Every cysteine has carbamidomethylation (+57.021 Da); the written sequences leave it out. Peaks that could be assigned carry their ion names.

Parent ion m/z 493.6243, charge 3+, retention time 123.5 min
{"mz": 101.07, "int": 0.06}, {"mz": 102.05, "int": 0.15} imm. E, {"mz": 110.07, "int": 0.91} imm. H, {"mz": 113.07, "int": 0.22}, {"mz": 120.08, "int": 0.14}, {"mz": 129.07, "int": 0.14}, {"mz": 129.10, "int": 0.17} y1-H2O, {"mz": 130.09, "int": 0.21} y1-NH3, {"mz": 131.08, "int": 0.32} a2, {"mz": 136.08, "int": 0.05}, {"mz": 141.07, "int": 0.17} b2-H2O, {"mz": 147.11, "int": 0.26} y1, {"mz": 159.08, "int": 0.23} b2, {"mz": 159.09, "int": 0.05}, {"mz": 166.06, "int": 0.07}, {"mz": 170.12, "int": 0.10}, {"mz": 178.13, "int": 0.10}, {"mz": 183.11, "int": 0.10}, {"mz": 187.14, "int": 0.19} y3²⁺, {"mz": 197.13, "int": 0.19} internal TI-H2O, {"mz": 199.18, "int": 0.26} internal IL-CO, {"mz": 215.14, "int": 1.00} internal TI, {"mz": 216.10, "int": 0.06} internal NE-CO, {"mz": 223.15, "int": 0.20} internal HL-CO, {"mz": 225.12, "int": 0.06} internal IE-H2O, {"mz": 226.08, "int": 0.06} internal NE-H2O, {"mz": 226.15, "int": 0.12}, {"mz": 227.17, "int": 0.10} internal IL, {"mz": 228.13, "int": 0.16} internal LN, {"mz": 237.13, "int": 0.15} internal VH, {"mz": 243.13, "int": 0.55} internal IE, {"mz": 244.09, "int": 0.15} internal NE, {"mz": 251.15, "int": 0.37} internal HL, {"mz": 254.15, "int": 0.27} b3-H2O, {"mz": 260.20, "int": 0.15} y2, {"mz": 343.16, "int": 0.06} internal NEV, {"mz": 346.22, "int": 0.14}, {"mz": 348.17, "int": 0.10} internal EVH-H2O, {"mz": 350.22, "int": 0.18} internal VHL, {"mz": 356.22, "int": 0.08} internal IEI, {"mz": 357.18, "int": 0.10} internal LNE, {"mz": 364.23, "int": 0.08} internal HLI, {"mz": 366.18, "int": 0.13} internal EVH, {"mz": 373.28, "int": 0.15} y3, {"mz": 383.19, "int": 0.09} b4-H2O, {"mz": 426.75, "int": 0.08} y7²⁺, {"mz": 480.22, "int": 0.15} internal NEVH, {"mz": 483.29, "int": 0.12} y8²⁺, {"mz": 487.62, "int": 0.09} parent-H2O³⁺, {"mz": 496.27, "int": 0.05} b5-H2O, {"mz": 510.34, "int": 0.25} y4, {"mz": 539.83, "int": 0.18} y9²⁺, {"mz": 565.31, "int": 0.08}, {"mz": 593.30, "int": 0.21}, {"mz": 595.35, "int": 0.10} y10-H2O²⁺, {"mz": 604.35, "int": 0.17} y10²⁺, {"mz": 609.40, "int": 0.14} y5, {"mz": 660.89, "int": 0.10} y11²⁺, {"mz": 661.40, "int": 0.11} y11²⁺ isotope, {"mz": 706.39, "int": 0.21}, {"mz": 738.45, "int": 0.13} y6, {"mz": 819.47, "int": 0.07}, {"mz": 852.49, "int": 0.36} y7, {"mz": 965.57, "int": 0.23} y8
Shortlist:
#1 GTIEILNEVHLIK (almost certain, 99%)
Chemical formula: C67H115N17O20; Calculated monoisotopic mass: 1477.8504 Da; Intensity explained: 84%; Bond coverage: 11 of 12; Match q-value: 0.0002; Neutral mass: 1477.851 Da; Residues whose order the peaks leave open: G1-T2

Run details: The analysed material came from Brugia malayi. Sample conditions: material: microfilariae; time: microfilariae; treatment: PNGase F deglycosylation in 18O water; extract: total tryptic peptides (no enrichment). Proteins were subjected to digestion with trypsin. MS/MS on Q Exactive, fragmentation by HCD.